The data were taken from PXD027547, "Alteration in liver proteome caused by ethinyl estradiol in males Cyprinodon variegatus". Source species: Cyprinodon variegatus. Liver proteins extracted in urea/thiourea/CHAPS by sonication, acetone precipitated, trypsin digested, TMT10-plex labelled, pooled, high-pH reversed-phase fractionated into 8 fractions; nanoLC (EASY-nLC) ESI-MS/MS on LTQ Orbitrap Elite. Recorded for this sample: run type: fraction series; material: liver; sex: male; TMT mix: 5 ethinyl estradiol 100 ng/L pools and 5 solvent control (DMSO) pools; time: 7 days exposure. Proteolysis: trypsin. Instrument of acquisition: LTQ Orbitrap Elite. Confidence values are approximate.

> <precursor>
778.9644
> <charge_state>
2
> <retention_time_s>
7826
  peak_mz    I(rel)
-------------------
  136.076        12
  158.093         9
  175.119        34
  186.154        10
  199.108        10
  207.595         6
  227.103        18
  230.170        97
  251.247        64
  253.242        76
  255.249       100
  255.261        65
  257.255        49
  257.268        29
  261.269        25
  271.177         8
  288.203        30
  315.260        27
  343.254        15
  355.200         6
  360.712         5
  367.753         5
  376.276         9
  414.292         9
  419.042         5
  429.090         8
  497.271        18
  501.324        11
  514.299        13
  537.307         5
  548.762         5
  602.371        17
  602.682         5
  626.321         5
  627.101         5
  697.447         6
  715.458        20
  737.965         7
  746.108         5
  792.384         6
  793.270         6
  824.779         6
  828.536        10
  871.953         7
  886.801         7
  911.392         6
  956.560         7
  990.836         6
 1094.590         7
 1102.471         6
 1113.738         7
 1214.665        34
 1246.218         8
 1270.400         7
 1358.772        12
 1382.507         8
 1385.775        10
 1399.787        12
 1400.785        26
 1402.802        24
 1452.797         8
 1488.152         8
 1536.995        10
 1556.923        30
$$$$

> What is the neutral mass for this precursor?
1555.914 Da, obtained as 2 × (m/z − 1.00728).

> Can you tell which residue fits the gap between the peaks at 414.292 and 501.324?
The spacing comes out at 87.032. That corresponds to serine (S), residue mass 87.032.

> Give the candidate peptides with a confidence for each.
[+229.1629]-IASTILNTPELR (0.99)

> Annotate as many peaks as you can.
y1-NH3 (158.09) | y1 (175.12) | cleaved tag (230.17) | y2-NH3 (271.18) | y2 (288.20) | a1 (315.26) | b1 (343.25) | b2 (414.29) | y4-NH3 (497.27) | b3 (501.32) | y4 (514.30) | b4 (602.37) | b5-H2O (697.45) | b5 (715.46) | b6 (828.54) | y11 (1214.67) | precursor (1556.92)

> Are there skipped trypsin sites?
The peptide contains none.

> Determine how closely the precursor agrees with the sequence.
The mass error is +0.4 ppm, as the calculated m/z is 778.9641.